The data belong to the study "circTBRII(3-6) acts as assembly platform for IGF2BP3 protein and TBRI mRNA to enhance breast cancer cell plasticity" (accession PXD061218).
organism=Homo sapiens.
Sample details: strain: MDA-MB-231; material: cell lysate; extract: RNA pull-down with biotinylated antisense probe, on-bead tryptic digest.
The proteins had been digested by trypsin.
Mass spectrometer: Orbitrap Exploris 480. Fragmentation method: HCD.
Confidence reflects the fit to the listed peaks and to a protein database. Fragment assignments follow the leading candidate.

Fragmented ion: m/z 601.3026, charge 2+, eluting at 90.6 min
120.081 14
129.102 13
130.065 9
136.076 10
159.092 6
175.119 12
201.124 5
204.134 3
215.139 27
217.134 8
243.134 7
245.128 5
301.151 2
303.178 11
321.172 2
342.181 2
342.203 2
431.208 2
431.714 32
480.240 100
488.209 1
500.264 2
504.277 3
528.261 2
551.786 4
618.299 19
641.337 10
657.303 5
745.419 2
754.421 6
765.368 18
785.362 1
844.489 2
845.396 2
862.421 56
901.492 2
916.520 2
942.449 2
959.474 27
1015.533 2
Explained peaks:
| m/z | ion |
|---|---|
| 175.12 | y1 +R |
| 303.18 | y2 +Q |
| 618.30 | y4 +WE |
| 765.37 | y5 +F |
| 862.42 | y6 +P |
| 431.71 | y6++ |
| 959.47 | y7 +P |
| 480.24 | y7++ |
| 243.13 | b2 +EL |
| 845.40 | y6-NH3 |
| 942.45 | y7-NH3 |
| 215.14 | a2 |
| 217.13 | internal PF-CO |
| 245.13 | internal PF |
| 342.18 | internal PPF |
| 431.21 | internal PFW |
| 528.26 | internal PPFW |
| 657.30 | internal PPFWE |
| 785.36 | internal PPFWEQ |
| 120.08 | imm(F) |
| 159.09 | imm(W) |
Plausible peptides:
1. ELPPFWEQR (99%)
PTMs: none
Mass error: -1.8 ppm
Intensity explained: 82%
Backbone bonds with an ion: 6 of 8
Species: Homo sapiens
Observed mass: 1200.591 Da
Stretches of unproven order: E1-L2, W6-E7